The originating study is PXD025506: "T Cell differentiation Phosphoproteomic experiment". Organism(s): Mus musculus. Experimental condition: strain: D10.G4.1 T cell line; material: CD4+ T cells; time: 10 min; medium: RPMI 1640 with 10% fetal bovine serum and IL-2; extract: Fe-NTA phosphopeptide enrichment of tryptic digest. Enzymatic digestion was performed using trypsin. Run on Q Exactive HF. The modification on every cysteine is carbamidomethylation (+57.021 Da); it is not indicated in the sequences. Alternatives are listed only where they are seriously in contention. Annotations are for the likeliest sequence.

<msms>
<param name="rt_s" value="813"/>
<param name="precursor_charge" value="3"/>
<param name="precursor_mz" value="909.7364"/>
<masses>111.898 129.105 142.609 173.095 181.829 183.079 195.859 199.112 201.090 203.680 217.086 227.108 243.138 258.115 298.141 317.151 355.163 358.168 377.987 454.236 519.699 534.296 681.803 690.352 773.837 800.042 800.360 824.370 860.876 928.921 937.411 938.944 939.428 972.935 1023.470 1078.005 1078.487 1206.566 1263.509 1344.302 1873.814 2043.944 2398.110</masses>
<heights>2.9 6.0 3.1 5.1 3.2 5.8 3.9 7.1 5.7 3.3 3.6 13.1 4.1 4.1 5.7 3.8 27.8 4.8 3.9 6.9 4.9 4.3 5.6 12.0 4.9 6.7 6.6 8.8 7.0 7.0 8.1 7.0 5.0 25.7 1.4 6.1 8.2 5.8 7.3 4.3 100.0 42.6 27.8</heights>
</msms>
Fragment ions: {"y5": 690.352, "y12^2+": 773.837, "y13^2+ +T": 824.370, "y15 +PE": 1873.814, "y15^2+": 937.411, "y16^2+ +A": 972.935, "y17 +V": 2043.944, "y20 +PEQ": 2398.110, "y20^3+": 800.042, "b2 +EA": 201.090, "y1-18": 129.105, "y15-17^2+": 928.921, "y18-17^2+": 1078.005, "b2-18": 183.079, "a2": 173.095, "internal TP": 199.112, "internal EP": 227.108, "internal AEP": 298.141, "internal PEQV": 454.236}
First choice: EAEPEQVAPETPEDRDEDEREEK (90%)
PTMs: none
Molecular formula: C110H171N31O50
Calculated mass: 2726.1791 Da
Precursor error: +3.0 ppm
Bonds covered: 8 of 22
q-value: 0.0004
Source protein: DNA (cytosine-5)-methyltransferase 1 (Dnmt1, P13864)
Protein positions: 298-320
Organism: Mus musculus
Measured neutral mass: 2726.187 Da
Residues the ladder does not order: E1-A2, P4-Q6, P9-E10, P12-D18, E19-K23